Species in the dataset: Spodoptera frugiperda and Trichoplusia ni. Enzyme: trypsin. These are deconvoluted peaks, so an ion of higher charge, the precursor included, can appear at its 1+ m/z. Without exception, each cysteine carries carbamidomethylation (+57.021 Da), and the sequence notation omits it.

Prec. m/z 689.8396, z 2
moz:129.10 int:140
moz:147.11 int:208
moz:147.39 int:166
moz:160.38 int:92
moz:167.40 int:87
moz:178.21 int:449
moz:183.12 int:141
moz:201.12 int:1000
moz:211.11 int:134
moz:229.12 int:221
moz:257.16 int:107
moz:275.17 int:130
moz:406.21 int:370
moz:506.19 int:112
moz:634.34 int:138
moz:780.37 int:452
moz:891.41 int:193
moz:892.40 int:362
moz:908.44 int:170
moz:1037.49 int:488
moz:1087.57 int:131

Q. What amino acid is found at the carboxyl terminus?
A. Lysine, written K.

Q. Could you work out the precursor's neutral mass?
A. 1377.665 Da; that is (m/z − 1.00728) times 2.

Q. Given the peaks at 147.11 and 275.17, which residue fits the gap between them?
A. A residue mass of 128.06, that of glutamine (Q), matches the observed gap of 128.06.

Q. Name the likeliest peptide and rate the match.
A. {"EVIEQM(+15.99)NIMQK": "95%"}

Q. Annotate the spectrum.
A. 129.10 is y1-H2O, 147.11 is y1, 201.12 is a2, 211.11 is b2-H2O, 229.12 is b2, 275.17 is y2, 406.21 is y3, 780.37 is y6, 891.41 is y7-NH3, 908.44 is y7, 1037.49 is y8

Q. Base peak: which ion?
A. The peak at m/z 201.12 is the ion a2, which here means the first 2 residues (EV), charge 1+, minus CO.